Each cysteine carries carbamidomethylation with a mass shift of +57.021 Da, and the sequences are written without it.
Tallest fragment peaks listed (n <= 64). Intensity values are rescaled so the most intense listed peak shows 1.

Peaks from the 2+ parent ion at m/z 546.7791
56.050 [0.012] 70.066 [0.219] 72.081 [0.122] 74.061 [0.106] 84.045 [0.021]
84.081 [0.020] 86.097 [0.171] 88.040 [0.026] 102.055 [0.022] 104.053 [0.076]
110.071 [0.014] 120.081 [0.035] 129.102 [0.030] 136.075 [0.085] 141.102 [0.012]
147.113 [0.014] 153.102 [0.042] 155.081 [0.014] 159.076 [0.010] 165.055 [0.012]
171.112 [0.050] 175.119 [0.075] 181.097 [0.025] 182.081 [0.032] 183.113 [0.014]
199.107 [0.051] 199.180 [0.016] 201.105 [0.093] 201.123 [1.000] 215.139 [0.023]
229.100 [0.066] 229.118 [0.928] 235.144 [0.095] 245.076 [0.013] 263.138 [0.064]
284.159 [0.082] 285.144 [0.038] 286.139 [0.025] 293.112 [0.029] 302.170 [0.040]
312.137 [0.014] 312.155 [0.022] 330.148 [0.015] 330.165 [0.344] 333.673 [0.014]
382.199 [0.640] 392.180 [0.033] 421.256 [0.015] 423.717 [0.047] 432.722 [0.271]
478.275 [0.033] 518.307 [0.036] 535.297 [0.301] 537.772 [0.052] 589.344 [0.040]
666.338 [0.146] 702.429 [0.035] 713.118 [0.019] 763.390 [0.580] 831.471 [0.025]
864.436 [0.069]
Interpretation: DITPMGGFVR (prob. 0.99)
Theoretical neutral mass: 1091.5434 Da
Precursor error: +0.3 ppm
Bond coverage: 7 of 9
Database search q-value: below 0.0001
Protein: Large subunit ribosomal protein L3 (CNAG_01884, J9VXE8)
Labelled peaks: 175.119 [y1], 421.256 [y3], 478.275 [y4], 535.297 [y5], 666.338 [y6], 333.673 [y6^2+], 763.390 [y7], 382.199 [y7^2+], 864.436 [y8], 432.722 [y8^2+], 229.118 [b2], 330.165 [b3], 423.717 [y8-18^2+], 312.155 [b3-18], 88.040 [a1], 201.123 [a2], 302.170 [a3], 537.772 [precursor-18^2+], 171.112 [internal TP-28], 181.097 [internal TP-18], 199.107 [internal TP], 201.105 [internal PM-28], 215.139 [internal IT], 229.100 [internal PM], 312.137 [internal TPM-18], 330.148 [internal TPM], 70.066 [imm(P)], 72.081 [imm(V)], 74.061 [imm(T)], 86.097 [imm(L/I)], 104.053 [imm(M)], 120.081 [imm(F)]

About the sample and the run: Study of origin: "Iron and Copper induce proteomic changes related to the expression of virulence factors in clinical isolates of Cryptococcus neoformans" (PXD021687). The origin of the sample is Cryptococcus neoformans VNI. Sample details: strain: clinical isolate 2807 (VNI); material: cytoplasmic protein extract of yeast cells; medium: minimal medium. Protease: trypsin. Recorded on Q Exactive HF.